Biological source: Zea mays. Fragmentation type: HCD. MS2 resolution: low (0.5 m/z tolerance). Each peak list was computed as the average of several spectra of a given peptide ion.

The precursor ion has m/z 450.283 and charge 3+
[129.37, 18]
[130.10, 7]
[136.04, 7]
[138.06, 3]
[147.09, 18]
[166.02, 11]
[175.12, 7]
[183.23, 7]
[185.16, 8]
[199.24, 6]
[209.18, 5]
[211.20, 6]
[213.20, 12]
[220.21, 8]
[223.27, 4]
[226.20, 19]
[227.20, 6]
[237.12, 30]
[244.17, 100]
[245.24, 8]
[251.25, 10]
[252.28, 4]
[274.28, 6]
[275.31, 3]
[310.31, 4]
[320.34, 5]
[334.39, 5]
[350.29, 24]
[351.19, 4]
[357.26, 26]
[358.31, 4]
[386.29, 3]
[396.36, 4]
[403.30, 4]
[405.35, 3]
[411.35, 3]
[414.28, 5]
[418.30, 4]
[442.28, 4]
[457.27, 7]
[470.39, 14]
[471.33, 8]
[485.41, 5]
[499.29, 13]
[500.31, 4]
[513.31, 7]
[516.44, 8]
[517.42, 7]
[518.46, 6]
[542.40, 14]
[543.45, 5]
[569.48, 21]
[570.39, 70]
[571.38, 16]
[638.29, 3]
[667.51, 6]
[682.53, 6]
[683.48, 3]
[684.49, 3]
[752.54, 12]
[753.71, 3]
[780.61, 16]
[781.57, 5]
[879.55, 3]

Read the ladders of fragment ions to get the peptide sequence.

From precursor m/z 450.283 and charge 3+, the neutral mass comes to 1347.827 Da.

Series: y; read from: C-terminus; start: water plus a proton (19.018):
y1 147.09: +128.07 = K/Q
y2 244.17: +97.08 = P
y3 357.26: +113.09 = L/I
y4 470.39: +113.13 = L/I
y5 569.48: +99.09 = V
y6 682.53: +113.05 = L/I
Beyond the last y ion, up to the whole peptide (MH+): 666.30 = residues left unassigned

b series (read from the N-terminus; start 1.007, a proton):
b2 237.12: +236.11 = tentatively H + V, order unknown
b3 350.29: +113.17 = L/I
b4 513.31: +163.02 = Y
b5 570.39: +57.08 = G
b6 667.51: +97.12 = P
b7 780.61: +113.10 = L/I
b8 879.55: +98.94 = V

So far the sequence reads (236.11 Da)LYGPLVLLP(K/Q), with masses in place of the unread parts. L is written for L/I.

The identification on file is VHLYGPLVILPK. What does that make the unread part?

236.11: VH, 236.127 by calculation
Its calculated mass is 1347.828 Da, and the precursor gives 1347.827.

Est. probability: 99%
Assignments: 130.10 [y1-NH3], 136.04 [immonium Y], 147.09 [y1], 209.18 [a2], 226.20 [y2-H2O], 237.12 [b2], 244.17 [y2], 334.39 [b6(2+)], 350.29 [b3], 351.19 [b3 M+1], 357.26 [y3], 358.31 [y3 M+1], 470.39 [y4], 513.31 [b4], 542.40 [a5], 569.48 [y5], 570.39 [b5], 571.38 [b5 M+1], 667.51 [b6], 682.53 [y6], 683.48 [y6 M+1], 780.61 [b7], 781.57 [b7 M+1], 879.55 [b8]